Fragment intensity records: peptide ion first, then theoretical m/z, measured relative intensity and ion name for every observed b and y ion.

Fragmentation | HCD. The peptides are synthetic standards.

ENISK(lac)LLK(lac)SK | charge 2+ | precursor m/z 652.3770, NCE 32
1) mz = 147.113, abundance = 100, id = y1
2) mz = 234.145, abundance = 40, id = y2
3) mz = 244.093, abundance = 68, id = b2
4) mz = 357.177, abundance = 15, id = b3
5) mz = 434.261, abundance = 43, id = y3
6) mz = 547.345, abundance = 39, id = y4
7) mz = 579.324, abundance = 5, id = b9(2+)
8) mz = 644.325, abundance = 33, id = b5
9) mz = 660.429, abundance = 42, id = y5
10) mz = 757.409, abundance = 3, id = b6
11) mz = 860.545, abundance = 18, id = y6
12) mz = 870.493, abundance = 4, id = b7
13) mz = 947.577, abundance = 74, id = y7
14) mz = 1060.661, abundance = 8, id = y8

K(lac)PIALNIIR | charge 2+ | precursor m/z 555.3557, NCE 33
1) mz = 175.119, abundance = 24, id = y1
2) mz = 288.203, abundance = 5, id = y2
3) mz = 298.176, abundance = 17, id = b2
4) mz = 401.287, abundance = 4, id = y3
5) mz = 411.260, abundance = 35, id = b3
6) mz = 455.298, abundance = 35, id = y8(2+)
7) mz = 482.297, abundance = 7, id = b4
8) mz = 515.330, abundance = 16, id = y4
9) mz = 628.414, abundance = 28, id = y5
10) mz = 699.451, abundance = 97, id = y6
11) mz = 709.424, abundance = 3, id = b6
12) mz = 812.535, abundance = 62, id = y7
13) mz = 822.508, abundance = 3, id = b7
14) mz = 909.588, abundance = 100, id = y8

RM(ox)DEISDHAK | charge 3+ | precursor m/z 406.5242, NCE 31
1) mz = 147.113, abundance = 16, id = y1
2) mz = 178.108, abundance = 4, id = y3(2+)
3) mz = 210.089, abundance = 3, id = b3(2+)
4) mz = 218.150, abundance = 14, id = y2
5) mz = 235.622, abundance = 5, id = y4(2+)
6) mz = 274.610, abundance = 10, id = b4(2+)
7) mz = 279.138, abundance = 17, id = y5(2+)
8) mz = 304.144, abundance = 5, id = b2
9) mz = 335.680, abundance = 5, id = y6(2+)
10) mz = 374.668, abundance = 2, id = b6(2+)
11) mz = 400.201, abundance = 15, id = y7(2+)
12) mz = 419.171, abundance = 34, id = b3
13) mz = 470.236, abundance = 29, id = y4
14) mz = 500.711, abundance = 2, id = b8(2+)
15) mz = 548.213, abundance = 100, id = b4
16) mz = 557.268, abundance = 95, id = y5
17) mz = 661.297, abundance = 7, id = b5
18) mz = 670.352, abundance = 13, id = y6
19) mz = 748.329, abundance = 1, id = b6
20) mz = 799.394, abundance = 2, id = y7
21) mz = 863.356, abundance = 1, id = b7

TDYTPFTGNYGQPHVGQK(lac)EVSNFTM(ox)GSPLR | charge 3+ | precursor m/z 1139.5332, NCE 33
1) mz = 175.119, abundance = 90, id = y1
2) mz = 217.082, abundance = 84, id = b2
3) mz = 380.145, abundance = 100, id = b3
4) mz = 385.256, abundance = 47, id = y3
5) mz = 481.193, abundance = 51, id = b4
6) mz = 1036.515, abundance = 82, id = y18(2+)
7) mz = 1038.504, abundance = 37, id = y9
8) mz = 1125.536, abundance = 33, id = y10
9) mz = 1420.177, abundance = 42, id = y25(2+)
10) mz = 1468.703, abundance = 53, id = y26(2+)
11) mz = 1738.843, abundance = 39, id = y15

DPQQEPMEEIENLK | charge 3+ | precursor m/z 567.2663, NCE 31
1) mz = 147.113, abundance = 55, id = y1
2) mz = 213.087, abundance = 100, id = b2
3) mz = 260.197, abundance = 4, id = y2
4) mz = 308.687, abundance = 5, id = y5(2+)
5) mz = 373.208, abundance = 3, id = y6(2+)
6) mz = 374.240, abundance = 6, id = y3
7) mz = 469.204, abundance = 11, id = b4
8) mz = 503.282, abundance = 17, id = y4
9) mz = 598.247, abundance = 10, id = b5
10) mz = 616.366, abundance = 6, id = y5
11) mz = 695.299, abundance = 6, id = b6
12) mz = 745.409, abundance = 10, id = y6
13) mz = 874.452, abundance = 28, id = y7

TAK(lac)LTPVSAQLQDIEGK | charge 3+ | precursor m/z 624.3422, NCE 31
1) mz = 147.113, abundance = 100, id = y1
2) mz = 173.092, abundance = 26, id = b2
3) mz = 187.108, abundance = 15, id = b3(2+)
4) mz = 204.134, abundance = 75, id = y2
5) mz = 333.177, abundance = 48, id = y3
6) mz = 342.700, abundance = 9, id = b6(2+)
7) mz = 373.208, abundance = 51, id = b3
8) mz = 392.234, abundance = 18, id = b7(2+)
9) mz = 435.750, abundance = 10, id = b8(2+)
10) mz = 446.261, abundance = 16, id = y4
11) mz = 465.748, abundance = 10, id = y8(2+)
12) mz = 486.292, abundance = 24, id = b4
13) mz = 544.783, abundance = 6, id = y10(2+)
14) mz = 561.288, abundance = 58, id = y5
15) mz = 587.340, abundance = 50, id = b5
16) mz = 684.393, abundance = 18, id = b6
17) mz = 689.346, abundance = 89, id = y6
18) mz = 713.383, abundance = 34, id = b13(2+)
19) mz = 783.461, abundance = 12, id = b7
20) mz = 802.430, abundance = 52, id = y7
21) mz = 870.493, abundance = 1, id = b8
22) mz = 930.489, abundance = 29, id = y8
23) mz = 1001.526, abundance = 12, id = y9
24) mz = 1088.558, abundance = 25, id = y10

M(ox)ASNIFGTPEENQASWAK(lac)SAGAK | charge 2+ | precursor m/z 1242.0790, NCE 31
1) mz = 147.113, abundance = 17, id = y1
2) mz = 218.150, abundance = 3, id = y2
3) mz = 219.080, abundance = 41, id = b2
4) mz = 275.171, abundance = 18, id = y3
5) mz = 306.112, abundance = 15, id = b3
6) mz = 346.208, abundance = 13, id = y4
7) mz = 420.155, abundance = 43, id = b4
8) mz = 433.241, abundance = 96, id = y5
9) mz = 533.239, abundance = 100, id = b5
10) mz = 633.357, abundance = 46, id = y6
11) mz = 680.307, abundance = 20, id = b6
12) mz = 704.394, abundance = 16, id = y7
13) mz = 737.329, abundance = 5, id = b7
14) mz = 823.394, abundance = 17, id = y15(2+)
15) mz = 838.376, abundance = 19, id = b8
16) mz = 873.918, abundance = 10, id = y16(2+)
17) mz = 890.473, abundance = 8, id = y8
18) mz = 977.505, abundance = 14, id = y9
19) mz = 1048.542, abundance = 9, id = y10
20) mz = 1176.601, abundance = 3, id = y11
21) mz = 1290.644, abundance = 19, id = y12
22) mz = 1419.686, abundance = 7, id = y13
23) mz = 1435.616, abundance = 2, id = b13
24) mz = 1548.729, abundance = 1, id = y14
25) mz = 1645.782, abundance = 27, id = y15
26) mz = 1803.851, abundance = 6, id = y17
27) mz = 1850.801, abundance = 1, id = b17